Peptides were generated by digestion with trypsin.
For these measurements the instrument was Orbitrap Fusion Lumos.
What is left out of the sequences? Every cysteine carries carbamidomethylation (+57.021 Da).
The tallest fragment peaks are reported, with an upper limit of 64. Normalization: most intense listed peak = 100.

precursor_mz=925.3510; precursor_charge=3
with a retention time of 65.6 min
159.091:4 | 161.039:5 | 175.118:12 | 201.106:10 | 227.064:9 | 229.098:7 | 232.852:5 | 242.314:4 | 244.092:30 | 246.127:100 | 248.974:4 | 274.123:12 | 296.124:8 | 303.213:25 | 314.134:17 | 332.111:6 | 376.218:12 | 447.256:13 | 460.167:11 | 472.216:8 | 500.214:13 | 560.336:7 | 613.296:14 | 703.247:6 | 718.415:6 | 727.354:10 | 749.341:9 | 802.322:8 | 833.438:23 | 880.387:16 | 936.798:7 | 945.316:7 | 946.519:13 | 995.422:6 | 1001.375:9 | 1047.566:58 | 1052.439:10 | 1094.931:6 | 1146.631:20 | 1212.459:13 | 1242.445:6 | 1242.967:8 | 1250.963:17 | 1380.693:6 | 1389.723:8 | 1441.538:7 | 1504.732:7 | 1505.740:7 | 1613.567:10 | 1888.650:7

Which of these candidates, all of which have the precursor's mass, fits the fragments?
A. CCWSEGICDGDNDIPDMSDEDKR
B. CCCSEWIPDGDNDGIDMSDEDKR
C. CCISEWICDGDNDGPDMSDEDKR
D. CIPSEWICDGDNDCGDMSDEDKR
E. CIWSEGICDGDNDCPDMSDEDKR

D (CIPSEWICDGDNDCGDMSDEDKR). b and y ions matched in the spectrum: 5 for A, 5 for B, 5 for C, 13 for D and 7 for E.

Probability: 0.99
What each peak is:
- imm W, 159.091
- y1, 175.118
- a2, 246.127
- b2, 274.123
- internal PSE-H2O, 296.124
- y2, 303.213
- internal PSE, 314.134
- internal SDE, 332.111
- internal PSEW, 500.214
- internal PSEWI, 613.296
- y6, 749.341
- y7, 880.387
- y8, 995.422
- y17++, 1001.375
- y9, 1052.439
- y10, 1212.459
- y21-NH3++, 1242.445
- y21++, 1250.963
- y12, 1441.538
- y14, 1613.567
- y16, 1888.650
Probably mixed in: DQTDDQVTIDSALATQK (2+, m/z 924.94): b2 244.092, y3 376.218, y4 447.256, b4 460.167, y7 718.415, b7 802.322, y8 833.438, y9 946.519, y10 1047.566, y13 1389.723